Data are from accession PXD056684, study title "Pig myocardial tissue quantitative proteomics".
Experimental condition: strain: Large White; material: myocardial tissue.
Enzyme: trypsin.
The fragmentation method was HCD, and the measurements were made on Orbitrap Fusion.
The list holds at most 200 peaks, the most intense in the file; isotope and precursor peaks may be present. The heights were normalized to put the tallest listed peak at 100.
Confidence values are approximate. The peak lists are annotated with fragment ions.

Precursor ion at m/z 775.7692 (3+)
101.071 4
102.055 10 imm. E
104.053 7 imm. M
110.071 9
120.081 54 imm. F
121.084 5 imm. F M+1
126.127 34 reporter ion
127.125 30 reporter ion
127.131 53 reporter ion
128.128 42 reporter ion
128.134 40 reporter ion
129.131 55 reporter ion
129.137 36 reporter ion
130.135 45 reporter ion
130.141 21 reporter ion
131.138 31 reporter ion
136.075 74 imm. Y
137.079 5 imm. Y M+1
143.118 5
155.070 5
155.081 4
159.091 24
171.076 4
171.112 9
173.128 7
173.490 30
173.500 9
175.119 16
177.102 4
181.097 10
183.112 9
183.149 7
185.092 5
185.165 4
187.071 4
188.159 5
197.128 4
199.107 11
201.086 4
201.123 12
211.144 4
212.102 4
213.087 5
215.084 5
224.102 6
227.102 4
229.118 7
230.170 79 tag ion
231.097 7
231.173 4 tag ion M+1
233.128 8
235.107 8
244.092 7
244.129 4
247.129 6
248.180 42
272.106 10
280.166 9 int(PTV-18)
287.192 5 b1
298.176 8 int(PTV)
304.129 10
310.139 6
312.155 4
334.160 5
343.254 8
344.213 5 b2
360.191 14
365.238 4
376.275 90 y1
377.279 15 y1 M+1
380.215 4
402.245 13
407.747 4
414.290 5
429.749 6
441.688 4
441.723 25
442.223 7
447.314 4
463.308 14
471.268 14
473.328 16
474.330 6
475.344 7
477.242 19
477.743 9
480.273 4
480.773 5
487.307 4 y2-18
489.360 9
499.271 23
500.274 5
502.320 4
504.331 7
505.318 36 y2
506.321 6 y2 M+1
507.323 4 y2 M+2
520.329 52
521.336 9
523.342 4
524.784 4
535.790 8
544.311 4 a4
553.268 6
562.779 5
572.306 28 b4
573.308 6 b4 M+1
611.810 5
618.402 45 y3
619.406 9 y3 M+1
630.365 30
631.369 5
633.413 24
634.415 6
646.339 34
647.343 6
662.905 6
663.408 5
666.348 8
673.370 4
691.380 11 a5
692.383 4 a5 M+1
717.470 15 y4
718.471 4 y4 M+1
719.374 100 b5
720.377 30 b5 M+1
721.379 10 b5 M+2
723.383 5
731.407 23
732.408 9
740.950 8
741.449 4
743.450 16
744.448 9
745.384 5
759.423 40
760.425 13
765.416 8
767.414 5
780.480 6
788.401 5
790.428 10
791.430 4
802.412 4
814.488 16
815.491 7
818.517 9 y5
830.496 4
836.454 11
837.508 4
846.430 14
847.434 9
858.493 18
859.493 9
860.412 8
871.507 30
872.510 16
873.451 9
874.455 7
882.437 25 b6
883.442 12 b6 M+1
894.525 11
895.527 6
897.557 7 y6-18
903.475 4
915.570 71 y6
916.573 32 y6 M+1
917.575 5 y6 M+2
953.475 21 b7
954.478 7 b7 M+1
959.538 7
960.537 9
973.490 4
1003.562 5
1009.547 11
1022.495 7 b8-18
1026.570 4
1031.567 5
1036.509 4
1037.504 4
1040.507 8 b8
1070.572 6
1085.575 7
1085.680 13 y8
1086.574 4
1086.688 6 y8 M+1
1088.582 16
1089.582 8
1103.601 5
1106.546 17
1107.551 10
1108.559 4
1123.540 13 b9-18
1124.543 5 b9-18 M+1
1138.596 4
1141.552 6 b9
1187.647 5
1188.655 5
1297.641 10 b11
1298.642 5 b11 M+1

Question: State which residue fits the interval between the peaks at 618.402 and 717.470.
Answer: For a gap of 99.068, the match is valine (V), with residue mass 99.068.

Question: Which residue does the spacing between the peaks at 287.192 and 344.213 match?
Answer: The observed gap, 57.021, agrees with the residue mass of glycine (G), 57.021.

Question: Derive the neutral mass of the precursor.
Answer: Computed: 2324.286 Da. Method: (m/z − 1.00728) × 3.

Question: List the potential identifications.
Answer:
1. [+229.1629]-GGPMFYASTVGLPTVLEK[+229.1629] (99%)
Looks chimeric with: [+229.1629]-ALSEIAGMTLPYDTLDQVR, charge 3, m/z 774.75; its peaks: 175.119 y1; 402.245 y3; 414.290 b2; 630.365 b4; 731.407 y6; 743.450 b5; 814.488 b6; 846.430 y7; 871.507 b7; 1103.601 b9; 1106.546 y9